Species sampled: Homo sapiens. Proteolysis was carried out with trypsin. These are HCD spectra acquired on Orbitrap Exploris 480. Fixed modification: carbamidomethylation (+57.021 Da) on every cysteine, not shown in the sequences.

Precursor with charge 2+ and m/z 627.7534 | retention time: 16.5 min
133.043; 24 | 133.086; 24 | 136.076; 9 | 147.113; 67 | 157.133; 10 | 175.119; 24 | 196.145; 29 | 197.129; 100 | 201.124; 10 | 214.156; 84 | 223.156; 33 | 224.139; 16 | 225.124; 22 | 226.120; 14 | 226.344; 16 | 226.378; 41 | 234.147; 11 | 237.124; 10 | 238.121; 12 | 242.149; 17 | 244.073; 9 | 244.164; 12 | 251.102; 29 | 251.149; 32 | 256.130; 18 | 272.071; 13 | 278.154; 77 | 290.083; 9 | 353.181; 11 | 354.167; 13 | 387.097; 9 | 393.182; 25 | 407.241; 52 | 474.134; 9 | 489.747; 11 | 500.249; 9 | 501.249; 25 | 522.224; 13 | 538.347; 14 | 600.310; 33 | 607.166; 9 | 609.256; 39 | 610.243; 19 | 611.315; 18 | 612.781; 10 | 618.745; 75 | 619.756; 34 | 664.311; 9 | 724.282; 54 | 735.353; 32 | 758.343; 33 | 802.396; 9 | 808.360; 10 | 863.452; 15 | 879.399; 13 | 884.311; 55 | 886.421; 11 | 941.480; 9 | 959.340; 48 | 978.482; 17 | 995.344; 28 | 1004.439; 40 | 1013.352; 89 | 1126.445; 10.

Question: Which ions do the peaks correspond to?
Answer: 147.113 y(1) +K, 278.154 y(2) +M, 393.182 y(3) +D, 522.224 y(4) +E, 609.256 y(5) +S, 724.282 y(6) +D, 884.311 y(7) +C, 1013.352 y(8) +E, 1126.445 y(9) +I, 242.149 b(2) +QI, 995.344 y(8)-H2O, 224.139 b(2)-H2O, 225.124 b(2)-NH3, 353.181 b(3)-H2O, 354.167 b(3)-NH3, 959.340 b(8)-H2O, 214.156 a(2), 618.745 prec-H2O++, 272.071 int(EC-H2O), 290.083 int(EC), 133.043 immonium C(cam)

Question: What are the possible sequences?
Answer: QIECDSEDMK (prob. 99%)

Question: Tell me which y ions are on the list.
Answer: y1, y2, y3, y4, y5, y6, y7, y8 and y9.

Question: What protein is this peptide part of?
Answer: THO complex subunit 1 (THOC1, Q96FV9), residues 601 to 610.